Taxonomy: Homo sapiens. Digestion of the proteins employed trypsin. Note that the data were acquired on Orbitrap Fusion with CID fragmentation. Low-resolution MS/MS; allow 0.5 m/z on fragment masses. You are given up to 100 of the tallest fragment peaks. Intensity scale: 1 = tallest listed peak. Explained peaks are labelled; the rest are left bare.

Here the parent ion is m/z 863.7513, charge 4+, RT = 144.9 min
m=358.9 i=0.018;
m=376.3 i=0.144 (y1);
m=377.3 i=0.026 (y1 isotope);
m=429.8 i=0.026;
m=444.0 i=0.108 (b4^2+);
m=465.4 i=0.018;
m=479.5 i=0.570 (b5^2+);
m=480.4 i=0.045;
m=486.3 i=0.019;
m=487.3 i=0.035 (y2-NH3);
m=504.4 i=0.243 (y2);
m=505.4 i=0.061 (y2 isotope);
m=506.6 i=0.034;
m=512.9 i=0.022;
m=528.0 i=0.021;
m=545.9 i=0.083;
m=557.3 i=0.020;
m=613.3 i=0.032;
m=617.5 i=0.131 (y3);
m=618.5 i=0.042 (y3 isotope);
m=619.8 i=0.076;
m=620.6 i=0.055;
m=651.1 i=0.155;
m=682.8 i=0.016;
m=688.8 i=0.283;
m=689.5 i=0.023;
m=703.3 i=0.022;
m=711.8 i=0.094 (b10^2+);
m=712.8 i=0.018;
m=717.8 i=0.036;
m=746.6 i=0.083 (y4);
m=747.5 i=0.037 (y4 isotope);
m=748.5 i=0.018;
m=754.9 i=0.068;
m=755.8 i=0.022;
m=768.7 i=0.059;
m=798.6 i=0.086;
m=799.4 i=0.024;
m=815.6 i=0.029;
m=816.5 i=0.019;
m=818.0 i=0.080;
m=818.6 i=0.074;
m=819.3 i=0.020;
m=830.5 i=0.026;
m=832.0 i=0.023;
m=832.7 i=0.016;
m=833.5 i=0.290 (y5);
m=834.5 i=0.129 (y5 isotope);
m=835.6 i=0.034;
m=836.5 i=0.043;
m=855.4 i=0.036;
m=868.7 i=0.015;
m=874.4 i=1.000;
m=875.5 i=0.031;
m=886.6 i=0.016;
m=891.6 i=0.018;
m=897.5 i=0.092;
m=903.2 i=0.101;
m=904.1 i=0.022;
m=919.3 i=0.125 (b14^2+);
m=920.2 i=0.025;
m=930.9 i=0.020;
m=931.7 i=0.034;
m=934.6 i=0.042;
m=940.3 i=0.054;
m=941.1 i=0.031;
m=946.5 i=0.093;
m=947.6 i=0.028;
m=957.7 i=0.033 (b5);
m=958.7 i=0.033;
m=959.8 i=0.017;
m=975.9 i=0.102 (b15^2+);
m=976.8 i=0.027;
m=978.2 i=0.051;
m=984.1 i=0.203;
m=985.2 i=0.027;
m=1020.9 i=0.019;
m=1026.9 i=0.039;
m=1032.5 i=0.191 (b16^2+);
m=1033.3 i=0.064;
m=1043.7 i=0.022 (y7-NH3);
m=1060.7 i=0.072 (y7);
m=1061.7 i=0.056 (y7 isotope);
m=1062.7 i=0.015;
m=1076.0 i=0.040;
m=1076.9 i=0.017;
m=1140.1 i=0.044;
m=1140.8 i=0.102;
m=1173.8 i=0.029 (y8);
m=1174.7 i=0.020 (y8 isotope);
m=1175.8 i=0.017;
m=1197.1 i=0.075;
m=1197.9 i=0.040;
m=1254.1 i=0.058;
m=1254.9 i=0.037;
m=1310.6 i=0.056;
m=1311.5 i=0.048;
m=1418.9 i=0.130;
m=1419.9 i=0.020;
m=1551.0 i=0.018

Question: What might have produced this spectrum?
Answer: [TMT6plex]-K[TMT6plex]EGLAPPSPSLVSDLLSELNISEIQK[TMT6plex]
Posterior probability: 0.99
Also possible: none in contention

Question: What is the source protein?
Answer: Protein bicaudal D homolog 2 (BICD2, Q8TD16), residues 322 to 347.

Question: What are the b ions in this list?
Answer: b4, b5, b10, b14, b15 and b16.

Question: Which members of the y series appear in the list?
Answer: y1, y2, y3, y4, y5, y7 and y8.